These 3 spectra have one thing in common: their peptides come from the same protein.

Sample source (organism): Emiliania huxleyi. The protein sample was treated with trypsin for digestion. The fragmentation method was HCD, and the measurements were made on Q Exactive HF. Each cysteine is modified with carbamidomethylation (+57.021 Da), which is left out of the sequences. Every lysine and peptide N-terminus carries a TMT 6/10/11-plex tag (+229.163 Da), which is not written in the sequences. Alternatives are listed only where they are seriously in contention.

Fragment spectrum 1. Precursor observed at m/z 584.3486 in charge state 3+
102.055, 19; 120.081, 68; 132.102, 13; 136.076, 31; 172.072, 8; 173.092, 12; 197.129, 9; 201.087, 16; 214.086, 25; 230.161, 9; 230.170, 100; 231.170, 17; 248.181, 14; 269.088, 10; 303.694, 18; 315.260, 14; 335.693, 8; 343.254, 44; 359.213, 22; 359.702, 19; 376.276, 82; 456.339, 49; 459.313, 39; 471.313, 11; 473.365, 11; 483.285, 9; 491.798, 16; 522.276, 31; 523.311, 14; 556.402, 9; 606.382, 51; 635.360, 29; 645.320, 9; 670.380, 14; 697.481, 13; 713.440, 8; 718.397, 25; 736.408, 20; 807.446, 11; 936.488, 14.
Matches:
1. LLQINNGVFM(ox)K, probability 0.99
Assignments: 120.081 is immonium F, 230.170 is cleaved tag, 303.694 is y3-CH4SO++, 315.260 is a1, 335.693 is y3++, 343.254 is b1, 376.276 is y1, 456.339 is b2, 459.313 is y2-CH4SO, 523.311 is y2, 556.402 is a3, 606.382 is y3-CH4SO, 670.380 is y3, 697.481 is b4

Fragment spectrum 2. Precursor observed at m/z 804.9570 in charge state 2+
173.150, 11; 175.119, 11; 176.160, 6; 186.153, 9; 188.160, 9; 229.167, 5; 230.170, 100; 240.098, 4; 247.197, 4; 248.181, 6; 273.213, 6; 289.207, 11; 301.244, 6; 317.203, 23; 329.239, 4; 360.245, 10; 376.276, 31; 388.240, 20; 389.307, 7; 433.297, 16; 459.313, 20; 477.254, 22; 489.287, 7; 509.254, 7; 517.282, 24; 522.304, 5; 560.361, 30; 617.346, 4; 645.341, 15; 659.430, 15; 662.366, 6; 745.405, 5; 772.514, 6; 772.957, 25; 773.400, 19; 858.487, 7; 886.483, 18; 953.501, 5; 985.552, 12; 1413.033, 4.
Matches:
1. SAEQQLVTM(ox)K, probability 0.99
Assignments: 230.170 is cleaved tag, 289.207 is a1, 317.203 is b1, 360.245 is a2, 376.276 is y1, 388.240 is b2, 459.313 is y2-CH4SO, 489.287 is a3, 517.282 is b3, 560.361 is y3-CH4SO, 617.346 is a4, 645.341 is b4, 659.430 is y4-CH4SO, 745.405 is a5, 772.514 is y5-CH4SO, 772.957 is precursor-CH4SO++, 773.400 is b5, 858.487 is a6, 886.483 is b6, 985.552 is b7

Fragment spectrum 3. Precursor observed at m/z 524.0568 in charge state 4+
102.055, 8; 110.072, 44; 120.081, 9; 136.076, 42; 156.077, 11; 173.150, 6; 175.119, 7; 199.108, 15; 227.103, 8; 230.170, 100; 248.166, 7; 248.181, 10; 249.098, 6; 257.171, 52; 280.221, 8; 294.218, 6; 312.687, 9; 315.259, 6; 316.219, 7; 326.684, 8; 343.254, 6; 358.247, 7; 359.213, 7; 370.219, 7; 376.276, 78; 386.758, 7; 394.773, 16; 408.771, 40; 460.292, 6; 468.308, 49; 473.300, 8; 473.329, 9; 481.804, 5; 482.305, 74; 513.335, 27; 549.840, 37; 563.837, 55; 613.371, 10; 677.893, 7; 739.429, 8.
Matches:
1. KAGTFYVEPEHK, probability 0.99
Assignments: 102.055 is immonium E, 110.072 is immonium H, 120.081 is immonium F, 136.076 is immonium Y, 199.108 is internal EP-CO, 227.103 is internal EP, 230.170 is cleaved tag, 257.171 is y2++, 294.218 is b1++, 312.687 is y3-H2O++, 358.247 is b3++, 370.219 is y4++, 376.276 is y1, 408.771 is b4++, 473.300 is b5-H2O++, 482.305 is b5++, 513.335 is y2, 563.837 is b6++, 613.371 is b7++, 677.893 is b8++, 739.429 is y4

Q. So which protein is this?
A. 60S ribosomal protein L7 (EMIHUDRAFT_433254, R1BP93).

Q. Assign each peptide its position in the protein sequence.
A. SAEQQLVTMK (53-62), KAGTFYVEPEHK (67-78), LLQINNGVFMK (104-114).

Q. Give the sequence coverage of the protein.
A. Of the 241 residues in the protein, the peptides cover 33, or 14%.